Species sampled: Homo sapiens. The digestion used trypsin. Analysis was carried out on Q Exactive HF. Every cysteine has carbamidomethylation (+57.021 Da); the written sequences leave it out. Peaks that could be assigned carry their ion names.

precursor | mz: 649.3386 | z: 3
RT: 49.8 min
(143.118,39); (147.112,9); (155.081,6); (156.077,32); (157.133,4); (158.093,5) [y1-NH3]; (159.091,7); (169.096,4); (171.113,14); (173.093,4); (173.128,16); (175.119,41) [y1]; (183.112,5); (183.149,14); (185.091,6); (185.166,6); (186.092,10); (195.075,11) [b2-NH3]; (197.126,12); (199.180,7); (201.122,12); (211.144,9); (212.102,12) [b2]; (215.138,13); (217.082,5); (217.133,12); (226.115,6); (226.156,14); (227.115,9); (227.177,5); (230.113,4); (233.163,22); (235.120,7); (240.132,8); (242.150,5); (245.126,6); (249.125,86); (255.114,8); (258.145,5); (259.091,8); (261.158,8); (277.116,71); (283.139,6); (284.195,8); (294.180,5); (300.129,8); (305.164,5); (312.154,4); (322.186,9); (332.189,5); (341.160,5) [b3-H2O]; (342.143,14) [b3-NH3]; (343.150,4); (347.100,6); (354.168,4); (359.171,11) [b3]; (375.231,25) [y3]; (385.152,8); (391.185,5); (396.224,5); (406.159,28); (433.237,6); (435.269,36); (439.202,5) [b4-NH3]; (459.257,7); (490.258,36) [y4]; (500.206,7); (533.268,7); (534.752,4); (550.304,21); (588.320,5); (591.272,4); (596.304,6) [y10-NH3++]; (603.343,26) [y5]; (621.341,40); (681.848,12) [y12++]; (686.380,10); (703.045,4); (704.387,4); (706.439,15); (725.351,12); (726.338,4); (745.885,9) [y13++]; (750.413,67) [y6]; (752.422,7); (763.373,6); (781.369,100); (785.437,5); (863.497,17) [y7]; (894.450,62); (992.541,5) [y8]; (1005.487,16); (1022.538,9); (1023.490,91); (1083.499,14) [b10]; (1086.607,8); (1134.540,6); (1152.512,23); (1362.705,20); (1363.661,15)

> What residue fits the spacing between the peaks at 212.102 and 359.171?
The match is phenylalanine (F): gap 147.069, residue mass 147.068.

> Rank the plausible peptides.
NPFPKPGESEIFIDSIR
Reliability: 99%